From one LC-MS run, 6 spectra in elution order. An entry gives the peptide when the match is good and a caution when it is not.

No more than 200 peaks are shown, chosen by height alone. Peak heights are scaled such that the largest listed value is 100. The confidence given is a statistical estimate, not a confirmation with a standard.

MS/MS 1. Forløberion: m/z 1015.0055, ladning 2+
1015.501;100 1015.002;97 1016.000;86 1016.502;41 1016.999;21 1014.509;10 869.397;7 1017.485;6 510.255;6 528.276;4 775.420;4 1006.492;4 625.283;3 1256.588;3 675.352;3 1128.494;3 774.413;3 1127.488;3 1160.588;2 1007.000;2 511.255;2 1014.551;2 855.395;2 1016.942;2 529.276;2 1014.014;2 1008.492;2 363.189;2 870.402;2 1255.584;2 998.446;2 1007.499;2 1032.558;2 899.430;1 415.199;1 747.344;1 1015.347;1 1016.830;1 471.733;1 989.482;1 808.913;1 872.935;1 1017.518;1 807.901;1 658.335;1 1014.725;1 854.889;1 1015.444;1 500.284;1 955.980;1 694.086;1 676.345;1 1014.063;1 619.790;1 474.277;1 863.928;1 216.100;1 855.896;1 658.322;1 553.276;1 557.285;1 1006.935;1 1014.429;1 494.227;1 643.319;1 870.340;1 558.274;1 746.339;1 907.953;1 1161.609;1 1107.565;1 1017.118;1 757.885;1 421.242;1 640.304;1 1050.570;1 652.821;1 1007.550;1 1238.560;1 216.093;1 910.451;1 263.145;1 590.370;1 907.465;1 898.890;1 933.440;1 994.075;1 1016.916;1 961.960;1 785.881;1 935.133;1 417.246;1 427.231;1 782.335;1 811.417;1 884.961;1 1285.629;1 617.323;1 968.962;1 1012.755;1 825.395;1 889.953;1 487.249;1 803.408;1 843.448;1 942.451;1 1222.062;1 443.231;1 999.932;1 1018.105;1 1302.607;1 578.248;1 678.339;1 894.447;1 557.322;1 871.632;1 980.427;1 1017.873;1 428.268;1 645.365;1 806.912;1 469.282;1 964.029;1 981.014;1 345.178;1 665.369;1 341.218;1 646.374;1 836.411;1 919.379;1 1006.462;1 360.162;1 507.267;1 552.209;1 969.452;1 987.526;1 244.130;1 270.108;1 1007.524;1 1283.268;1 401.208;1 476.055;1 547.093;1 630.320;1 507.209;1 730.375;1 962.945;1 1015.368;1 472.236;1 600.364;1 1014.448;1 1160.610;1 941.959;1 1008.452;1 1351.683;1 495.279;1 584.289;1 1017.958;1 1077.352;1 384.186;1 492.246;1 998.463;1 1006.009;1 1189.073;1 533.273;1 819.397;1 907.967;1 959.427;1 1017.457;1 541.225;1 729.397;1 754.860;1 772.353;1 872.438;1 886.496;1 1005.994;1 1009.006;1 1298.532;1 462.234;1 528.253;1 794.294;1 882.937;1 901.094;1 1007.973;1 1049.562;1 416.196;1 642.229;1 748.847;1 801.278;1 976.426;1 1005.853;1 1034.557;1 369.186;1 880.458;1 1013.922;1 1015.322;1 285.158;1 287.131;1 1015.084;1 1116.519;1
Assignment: not identified

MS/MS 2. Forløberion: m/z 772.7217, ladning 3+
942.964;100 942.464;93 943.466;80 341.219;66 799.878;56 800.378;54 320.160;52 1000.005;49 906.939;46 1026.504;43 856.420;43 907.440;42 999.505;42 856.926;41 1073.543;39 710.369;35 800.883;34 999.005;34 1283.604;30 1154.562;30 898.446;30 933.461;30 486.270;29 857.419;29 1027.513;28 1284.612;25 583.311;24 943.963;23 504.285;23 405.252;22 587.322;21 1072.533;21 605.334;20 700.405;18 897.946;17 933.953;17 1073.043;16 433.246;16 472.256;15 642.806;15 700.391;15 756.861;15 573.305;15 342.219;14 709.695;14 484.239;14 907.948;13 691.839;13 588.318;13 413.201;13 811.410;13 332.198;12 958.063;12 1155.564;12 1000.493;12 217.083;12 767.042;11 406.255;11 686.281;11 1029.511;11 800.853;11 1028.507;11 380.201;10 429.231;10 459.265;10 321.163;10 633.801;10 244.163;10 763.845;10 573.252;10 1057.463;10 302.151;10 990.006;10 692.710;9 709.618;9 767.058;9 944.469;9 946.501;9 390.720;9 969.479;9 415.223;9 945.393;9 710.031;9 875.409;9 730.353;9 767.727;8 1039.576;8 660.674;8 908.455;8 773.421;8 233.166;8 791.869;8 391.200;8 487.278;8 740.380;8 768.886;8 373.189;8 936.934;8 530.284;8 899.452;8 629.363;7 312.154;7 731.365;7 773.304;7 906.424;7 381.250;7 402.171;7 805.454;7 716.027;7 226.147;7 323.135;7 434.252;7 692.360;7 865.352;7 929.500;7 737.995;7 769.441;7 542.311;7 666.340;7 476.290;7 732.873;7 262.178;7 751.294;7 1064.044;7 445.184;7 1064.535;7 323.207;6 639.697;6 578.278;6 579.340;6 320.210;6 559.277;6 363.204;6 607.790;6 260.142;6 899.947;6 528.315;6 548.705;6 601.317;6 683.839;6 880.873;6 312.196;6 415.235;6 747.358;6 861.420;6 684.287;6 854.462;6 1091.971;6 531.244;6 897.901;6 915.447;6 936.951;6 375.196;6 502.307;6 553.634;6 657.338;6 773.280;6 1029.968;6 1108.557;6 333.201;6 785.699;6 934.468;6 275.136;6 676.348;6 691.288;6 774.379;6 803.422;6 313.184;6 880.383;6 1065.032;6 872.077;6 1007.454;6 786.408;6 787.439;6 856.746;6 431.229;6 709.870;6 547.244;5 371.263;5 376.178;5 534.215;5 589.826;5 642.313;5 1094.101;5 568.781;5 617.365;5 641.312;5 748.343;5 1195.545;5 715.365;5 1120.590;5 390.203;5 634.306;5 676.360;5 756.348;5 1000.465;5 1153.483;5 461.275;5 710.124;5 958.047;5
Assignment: not identified

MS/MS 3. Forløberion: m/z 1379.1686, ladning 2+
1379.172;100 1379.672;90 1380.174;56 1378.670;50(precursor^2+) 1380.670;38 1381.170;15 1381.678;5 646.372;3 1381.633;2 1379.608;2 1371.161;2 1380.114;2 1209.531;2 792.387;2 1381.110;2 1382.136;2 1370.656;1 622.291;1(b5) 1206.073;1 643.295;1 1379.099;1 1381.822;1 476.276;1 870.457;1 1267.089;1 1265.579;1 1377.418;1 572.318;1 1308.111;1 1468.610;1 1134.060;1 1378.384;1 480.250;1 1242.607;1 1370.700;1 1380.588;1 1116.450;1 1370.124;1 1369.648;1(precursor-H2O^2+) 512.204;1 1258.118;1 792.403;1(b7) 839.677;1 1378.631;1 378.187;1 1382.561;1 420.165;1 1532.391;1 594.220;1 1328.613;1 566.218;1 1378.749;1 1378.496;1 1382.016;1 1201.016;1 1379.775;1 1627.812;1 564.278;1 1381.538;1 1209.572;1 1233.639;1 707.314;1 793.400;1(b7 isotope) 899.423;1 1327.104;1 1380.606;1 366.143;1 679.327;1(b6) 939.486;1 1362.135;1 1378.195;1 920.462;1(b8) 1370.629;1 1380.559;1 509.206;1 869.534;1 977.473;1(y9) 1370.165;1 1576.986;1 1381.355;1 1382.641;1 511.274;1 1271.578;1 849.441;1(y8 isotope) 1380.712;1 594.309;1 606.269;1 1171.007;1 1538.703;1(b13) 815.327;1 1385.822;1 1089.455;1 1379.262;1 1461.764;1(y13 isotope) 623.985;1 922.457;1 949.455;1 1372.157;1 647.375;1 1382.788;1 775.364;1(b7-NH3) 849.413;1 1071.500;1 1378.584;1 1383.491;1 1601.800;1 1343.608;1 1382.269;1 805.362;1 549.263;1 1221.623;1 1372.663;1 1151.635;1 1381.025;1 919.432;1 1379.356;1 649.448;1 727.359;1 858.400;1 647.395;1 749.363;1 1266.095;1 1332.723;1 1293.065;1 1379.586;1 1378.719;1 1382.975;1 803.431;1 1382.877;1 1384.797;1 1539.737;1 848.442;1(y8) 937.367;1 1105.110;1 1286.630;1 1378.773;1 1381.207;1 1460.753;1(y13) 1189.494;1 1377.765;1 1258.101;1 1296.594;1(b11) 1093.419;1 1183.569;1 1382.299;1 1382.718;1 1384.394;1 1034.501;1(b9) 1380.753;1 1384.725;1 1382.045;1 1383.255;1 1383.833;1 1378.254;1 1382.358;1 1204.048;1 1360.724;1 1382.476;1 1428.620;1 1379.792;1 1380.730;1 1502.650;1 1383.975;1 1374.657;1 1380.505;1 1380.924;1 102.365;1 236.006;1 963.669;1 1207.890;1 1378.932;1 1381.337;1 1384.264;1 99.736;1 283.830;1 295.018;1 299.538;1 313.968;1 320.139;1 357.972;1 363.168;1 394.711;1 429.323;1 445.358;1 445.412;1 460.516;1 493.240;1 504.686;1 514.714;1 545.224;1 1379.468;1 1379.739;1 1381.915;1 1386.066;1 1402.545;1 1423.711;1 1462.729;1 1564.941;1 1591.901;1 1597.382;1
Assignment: IENHQGIQNFDEILQEADGIM(+15.99)VAR picked at isotope +1 (prob. 0.35); or IENHQGIQN(+0.98)FDEILQEADGIM(+15.99)VAR (prob. 0.15)
Either deamidation, or the instrument picked a heavier isotope.

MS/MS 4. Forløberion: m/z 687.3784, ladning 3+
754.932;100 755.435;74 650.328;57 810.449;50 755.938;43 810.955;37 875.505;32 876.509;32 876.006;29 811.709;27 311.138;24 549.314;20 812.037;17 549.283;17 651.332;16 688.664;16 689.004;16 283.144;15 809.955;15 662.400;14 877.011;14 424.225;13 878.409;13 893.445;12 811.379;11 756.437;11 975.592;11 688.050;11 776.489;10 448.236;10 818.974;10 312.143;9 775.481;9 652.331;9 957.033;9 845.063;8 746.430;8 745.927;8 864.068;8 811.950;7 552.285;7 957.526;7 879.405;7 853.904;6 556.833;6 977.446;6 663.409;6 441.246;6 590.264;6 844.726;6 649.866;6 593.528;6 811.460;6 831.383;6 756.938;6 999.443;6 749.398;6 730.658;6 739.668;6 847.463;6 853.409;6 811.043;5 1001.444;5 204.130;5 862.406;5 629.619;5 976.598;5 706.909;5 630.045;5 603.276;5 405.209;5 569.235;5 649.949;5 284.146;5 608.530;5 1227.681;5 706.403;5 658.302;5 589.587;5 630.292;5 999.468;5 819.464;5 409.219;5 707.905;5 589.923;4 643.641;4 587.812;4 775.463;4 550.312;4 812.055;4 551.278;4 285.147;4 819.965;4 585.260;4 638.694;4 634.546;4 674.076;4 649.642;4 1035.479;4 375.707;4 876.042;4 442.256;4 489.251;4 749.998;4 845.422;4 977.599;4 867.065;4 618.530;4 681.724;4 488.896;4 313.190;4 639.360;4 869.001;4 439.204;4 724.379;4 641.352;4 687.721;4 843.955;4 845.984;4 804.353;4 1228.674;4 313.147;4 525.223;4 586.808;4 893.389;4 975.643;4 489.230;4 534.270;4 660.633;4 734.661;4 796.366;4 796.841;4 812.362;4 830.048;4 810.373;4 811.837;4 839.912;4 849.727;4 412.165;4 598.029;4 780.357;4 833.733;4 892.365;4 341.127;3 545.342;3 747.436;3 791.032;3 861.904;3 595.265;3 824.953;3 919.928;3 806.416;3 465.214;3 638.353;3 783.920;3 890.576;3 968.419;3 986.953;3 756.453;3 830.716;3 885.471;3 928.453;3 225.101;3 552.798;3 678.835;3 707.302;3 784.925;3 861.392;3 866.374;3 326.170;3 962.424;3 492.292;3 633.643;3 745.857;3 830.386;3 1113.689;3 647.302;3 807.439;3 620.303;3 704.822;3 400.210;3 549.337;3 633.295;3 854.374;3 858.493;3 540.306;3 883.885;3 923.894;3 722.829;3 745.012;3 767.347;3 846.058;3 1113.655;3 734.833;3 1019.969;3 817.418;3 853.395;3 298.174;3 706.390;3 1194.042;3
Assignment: not identified

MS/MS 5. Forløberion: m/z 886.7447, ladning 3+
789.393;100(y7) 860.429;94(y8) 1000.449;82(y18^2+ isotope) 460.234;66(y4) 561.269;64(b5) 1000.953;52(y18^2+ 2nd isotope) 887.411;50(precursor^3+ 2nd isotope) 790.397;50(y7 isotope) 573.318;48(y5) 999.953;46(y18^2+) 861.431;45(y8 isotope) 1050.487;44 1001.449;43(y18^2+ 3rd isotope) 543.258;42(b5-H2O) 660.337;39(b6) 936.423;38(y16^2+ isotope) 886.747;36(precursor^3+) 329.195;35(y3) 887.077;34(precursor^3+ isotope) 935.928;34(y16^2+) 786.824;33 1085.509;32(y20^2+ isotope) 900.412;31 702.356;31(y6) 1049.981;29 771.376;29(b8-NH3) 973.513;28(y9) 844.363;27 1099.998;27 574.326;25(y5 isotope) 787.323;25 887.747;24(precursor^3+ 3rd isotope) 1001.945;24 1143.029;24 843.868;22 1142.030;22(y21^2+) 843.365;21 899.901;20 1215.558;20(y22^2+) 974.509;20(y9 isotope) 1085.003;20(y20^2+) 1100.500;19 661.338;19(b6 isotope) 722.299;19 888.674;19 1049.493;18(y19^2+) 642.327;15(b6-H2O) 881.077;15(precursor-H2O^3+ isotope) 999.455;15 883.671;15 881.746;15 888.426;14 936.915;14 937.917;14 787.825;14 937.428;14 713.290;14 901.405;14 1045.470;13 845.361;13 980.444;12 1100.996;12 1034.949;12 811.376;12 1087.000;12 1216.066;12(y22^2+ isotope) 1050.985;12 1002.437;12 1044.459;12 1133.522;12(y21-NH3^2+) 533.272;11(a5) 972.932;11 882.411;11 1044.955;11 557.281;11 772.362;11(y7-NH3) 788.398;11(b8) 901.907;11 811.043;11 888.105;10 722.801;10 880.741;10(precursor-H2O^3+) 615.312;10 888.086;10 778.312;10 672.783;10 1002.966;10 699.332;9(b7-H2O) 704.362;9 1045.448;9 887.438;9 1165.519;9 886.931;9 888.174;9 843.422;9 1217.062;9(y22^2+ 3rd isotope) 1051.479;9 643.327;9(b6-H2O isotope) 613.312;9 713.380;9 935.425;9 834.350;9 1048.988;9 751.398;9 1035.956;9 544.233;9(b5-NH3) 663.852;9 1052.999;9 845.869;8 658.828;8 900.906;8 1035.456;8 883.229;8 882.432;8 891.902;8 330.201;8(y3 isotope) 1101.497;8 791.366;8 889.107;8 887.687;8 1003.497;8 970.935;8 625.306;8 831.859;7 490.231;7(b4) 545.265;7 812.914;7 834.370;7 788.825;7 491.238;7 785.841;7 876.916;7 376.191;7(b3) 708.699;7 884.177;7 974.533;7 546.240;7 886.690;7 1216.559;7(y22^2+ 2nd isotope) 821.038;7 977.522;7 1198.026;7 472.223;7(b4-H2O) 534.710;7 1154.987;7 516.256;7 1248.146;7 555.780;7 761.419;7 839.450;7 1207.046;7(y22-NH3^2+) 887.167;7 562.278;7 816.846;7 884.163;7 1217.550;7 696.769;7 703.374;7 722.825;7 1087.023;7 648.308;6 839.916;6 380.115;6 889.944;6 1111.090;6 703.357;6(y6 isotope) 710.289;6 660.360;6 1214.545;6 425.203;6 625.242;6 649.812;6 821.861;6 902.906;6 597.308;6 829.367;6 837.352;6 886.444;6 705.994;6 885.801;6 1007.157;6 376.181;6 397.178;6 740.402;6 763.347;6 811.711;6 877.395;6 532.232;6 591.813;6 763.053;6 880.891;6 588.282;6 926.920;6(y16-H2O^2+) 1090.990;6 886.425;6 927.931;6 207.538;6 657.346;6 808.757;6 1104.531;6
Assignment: EVFNAVGAP(+15.99)IEFDELLASELMPGR plus a calcium ion in place of two protons (+37.947 Da), site not determined (prob. 0.40)

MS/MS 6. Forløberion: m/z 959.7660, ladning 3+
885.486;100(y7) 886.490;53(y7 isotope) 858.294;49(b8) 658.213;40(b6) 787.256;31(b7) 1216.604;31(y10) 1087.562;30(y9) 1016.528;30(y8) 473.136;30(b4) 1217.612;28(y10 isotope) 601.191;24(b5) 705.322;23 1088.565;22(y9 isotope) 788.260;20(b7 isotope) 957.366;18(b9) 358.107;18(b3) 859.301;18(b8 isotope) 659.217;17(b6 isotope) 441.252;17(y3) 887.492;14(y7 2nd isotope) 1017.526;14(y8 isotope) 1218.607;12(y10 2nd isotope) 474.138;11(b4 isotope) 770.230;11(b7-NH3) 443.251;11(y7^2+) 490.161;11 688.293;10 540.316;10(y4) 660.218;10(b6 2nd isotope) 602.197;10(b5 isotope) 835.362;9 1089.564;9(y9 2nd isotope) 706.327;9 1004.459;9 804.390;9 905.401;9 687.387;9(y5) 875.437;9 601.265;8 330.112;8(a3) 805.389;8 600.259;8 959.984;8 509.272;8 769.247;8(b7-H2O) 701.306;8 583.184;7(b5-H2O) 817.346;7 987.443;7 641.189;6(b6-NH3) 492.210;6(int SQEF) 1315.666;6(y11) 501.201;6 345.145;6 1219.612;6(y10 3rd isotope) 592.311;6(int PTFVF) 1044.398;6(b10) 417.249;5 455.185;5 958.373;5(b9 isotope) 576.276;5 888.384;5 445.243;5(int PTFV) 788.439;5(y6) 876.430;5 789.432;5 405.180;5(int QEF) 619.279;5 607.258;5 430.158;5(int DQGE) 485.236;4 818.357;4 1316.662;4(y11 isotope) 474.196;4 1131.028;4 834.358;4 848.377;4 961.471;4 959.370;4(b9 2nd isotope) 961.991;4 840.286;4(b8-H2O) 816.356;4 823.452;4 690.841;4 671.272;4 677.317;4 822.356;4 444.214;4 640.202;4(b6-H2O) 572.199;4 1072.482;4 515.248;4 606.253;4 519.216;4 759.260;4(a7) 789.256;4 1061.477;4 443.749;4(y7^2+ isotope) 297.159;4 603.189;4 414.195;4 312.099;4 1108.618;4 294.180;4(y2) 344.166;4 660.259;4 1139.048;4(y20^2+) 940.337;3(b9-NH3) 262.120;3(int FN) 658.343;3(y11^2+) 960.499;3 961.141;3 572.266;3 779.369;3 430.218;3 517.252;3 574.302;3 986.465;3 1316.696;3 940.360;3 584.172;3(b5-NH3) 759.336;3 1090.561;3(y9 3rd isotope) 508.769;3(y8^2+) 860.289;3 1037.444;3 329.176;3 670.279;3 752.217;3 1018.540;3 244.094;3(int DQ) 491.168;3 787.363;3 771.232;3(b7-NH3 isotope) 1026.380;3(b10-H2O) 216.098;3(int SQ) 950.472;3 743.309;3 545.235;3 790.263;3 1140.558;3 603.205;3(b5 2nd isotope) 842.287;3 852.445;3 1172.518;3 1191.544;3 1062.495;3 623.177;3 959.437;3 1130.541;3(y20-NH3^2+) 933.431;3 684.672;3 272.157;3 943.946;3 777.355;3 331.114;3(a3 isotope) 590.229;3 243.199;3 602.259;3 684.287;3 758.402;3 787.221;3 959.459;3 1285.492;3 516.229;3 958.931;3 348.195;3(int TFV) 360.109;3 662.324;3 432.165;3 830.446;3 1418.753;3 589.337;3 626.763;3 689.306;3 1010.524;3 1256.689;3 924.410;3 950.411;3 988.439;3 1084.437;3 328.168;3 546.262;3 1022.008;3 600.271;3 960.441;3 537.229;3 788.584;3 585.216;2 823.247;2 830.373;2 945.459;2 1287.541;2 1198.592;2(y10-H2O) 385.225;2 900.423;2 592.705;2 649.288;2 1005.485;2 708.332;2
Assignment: C(+39.99)DVDQGEAVSQEFNVEAMPTFVFFK (prob. 0.70)

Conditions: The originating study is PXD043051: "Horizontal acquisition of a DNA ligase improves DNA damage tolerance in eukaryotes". The sample analysed here came from Adineta vaga. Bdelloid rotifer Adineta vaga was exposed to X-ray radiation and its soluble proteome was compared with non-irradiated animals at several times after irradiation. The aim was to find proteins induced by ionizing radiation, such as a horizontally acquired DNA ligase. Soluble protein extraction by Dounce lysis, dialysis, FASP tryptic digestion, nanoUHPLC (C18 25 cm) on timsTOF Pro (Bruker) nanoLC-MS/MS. Sample details: material: whole animal soluble protein extract. Digestion protease: trypsin. Mass spectrometer: timsTOF Pro.